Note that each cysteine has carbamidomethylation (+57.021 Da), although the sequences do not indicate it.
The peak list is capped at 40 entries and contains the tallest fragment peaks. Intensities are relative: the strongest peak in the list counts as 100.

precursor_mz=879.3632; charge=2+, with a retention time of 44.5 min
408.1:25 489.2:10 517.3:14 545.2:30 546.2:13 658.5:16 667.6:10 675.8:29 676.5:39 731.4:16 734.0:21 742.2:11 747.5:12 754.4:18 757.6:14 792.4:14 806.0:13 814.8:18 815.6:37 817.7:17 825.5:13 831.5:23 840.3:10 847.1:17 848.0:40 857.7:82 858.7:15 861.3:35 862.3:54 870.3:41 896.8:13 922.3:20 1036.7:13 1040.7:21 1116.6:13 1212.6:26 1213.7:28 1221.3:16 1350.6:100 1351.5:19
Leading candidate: M(+15.99)EMPGCSLCMGNQAR
Confidence: fair, 70%
Other candidates: MEM(+15.99)PGCSLCMGNQAR (speculative, 20%)
Positional isomers that this scan does not fully resolve.
Measured neutral mass: 1756.712 Da
Fragment matches (first sequence): 408.1 b3+, 545.2 y5+, 546.2 y5+ 13C, 675.8 y12++, 676.5 y6+, 806.0 y14++, 870.3 precursor-H2O++, 922.3 b8+, 1036.7 y9+, 1350.6 y12+, 1351.5 y12+ 13C

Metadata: Sample conditions: organism: Azotobacter chroococcum; strain: NCIMB 8003; material: cells. Proteins were proteolysed with trypsin. For these measurements the instrument was Orbitrap Fusion and fragmentation was done by CID. The fragment scans are low resolution (about ±0.5 m/z).